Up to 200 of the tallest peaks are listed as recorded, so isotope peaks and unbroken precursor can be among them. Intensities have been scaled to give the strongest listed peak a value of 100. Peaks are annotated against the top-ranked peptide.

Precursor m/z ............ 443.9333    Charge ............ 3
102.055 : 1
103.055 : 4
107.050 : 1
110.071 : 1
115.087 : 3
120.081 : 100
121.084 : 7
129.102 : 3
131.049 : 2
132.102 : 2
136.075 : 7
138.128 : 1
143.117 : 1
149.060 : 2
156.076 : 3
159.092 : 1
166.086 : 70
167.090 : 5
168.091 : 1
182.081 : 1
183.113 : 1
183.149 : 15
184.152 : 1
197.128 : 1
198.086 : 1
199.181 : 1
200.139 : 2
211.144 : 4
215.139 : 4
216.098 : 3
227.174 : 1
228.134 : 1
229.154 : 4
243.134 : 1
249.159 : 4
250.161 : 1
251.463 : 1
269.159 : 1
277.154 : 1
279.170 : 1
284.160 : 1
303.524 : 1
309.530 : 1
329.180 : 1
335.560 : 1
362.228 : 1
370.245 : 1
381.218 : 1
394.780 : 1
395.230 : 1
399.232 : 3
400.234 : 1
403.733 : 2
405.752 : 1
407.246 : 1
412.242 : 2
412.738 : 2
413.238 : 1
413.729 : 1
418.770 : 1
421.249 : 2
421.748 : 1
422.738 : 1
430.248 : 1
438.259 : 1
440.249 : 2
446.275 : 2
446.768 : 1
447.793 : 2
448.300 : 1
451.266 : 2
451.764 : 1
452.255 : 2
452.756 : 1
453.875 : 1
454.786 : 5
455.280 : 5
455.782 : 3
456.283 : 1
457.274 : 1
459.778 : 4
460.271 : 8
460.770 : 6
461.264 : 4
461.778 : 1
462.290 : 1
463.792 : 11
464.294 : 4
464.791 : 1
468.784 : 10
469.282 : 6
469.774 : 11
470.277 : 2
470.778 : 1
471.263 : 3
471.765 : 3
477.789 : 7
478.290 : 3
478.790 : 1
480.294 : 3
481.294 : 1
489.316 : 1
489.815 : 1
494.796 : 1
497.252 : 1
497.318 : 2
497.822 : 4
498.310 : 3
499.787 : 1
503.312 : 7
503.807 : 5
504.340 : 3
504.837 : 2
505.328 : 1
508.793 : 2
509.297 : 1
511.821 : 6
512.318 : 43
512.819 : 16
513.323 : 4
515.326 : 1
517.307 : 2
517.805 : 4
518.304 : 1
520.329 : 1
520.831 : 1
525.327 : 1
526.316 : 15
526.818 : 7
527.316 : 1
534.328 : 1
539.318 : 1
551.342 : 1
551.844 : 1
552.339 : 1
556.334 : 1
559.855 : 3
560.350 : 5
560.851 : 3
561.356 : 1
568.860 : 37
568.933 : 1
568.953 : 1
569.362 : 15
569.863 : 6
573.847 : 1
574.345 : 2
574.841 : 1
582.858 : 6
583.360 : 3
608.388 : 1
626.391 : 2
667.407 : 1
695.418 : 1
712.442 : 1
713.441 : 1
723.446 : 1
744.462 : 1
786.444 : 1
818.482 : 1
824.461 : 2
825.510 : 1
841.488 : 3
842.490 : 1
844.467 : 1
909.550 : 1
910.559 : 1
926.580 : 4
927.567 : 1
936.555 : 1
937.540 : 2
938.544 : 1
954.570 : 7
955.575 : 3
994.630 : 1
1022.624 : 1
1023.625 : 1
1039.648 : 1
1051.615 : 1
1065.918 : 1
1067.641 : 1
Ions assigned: 166.086 = y1 +F; 279.170 = y2 +I; 243.134 = b2 +EI; 399.232 = b3 +R; 626.391 = b5 +VK; 841.488 = b7 +TN; 421.249 = b7(2+); 954.570 = b8 +L; 477.789 = b8(2+); 1051.615 = b9 +P; 526.316 = b9(2+); 582.858 = b10(2+) +I; 457.274 = y8-H2O(2+); 480.294 = b4-H2O; 608.388 = b5-H2O; 824.461 = b7-NH3; 412.242 = b7-H2O(2+); 412.738 = b7-NH3(2+); 936.555 = b8-H2O; 937.540 = b8-NH3; 468.784 = b8-H2O(2+); 517.307 = b9-H2O(2+); 517.805 = b9-NH3(2+); 573.847 = b10-H2O(2+); 574.345 = b10-NH3(2+); 102.055 = a1; 215.139 = a2; 926.580 = a8; 1023.625 = a9; 438.259 = precursor-NH3(3+); 183.149 = internal LP-CO; 198.086 = internal TN-H2O; 200.139 = internal NL-CO; 211.144 = internal LP; 216.098 = internal TN; 228.134 = internal NL; 329.180 = internal TNL; 120.081 = immonium F; 121.084 = immonium F M+1; 167.090 = y1 M+1; 168.091 = y1 M+2; 184.152 = internal LP-CO M+1; 400.234 = b3 M+1; 413.238 = b7-NH3(2+) M+1; 421.748 = b7(2+) M+1; 469.282 = b8-H2O(2+) M+1; 478.290 = b8(2+) M+1; 478.790 = b8(2+) M+2; 481.294 = b4-H2O M+1; 518.304 = b9-NH3(2+) M+1; 526.818 = b9(2+) M+1; 527.316 = b9(2+) M+2; 583.360 = b10(2+) M+1; 842.490 = b7 M+1; 938.544 = b8-NH3 M+1; 955.575 = b8 M+1
Top candidate: EIRVKTNLPIF (0.99)
PTMs: none | Calculated monoisotopic mass: 1328.7816 Da | Explained intensity: 49% | Backbone bonds with an ion: 7 of 10 | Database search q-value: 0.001 | Precursor neutral mass: 1328.778 Da

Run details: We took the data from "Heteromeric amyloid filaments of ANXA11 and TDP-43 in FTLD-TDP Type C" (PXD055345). The sample material stems from Homo sapiens. Experimental condition: material: prefrontal cortex, sarkosyl-insoluble filament extract; clinical group: FTLD-TDP type C; extract: sarkosyl-insoluble, chymotrypsin digest; fraction: 2. Proteins were cut into peptides with chymotrypsin. Note that the data were acquired on Q Exactive Plus with HCD fragmentation.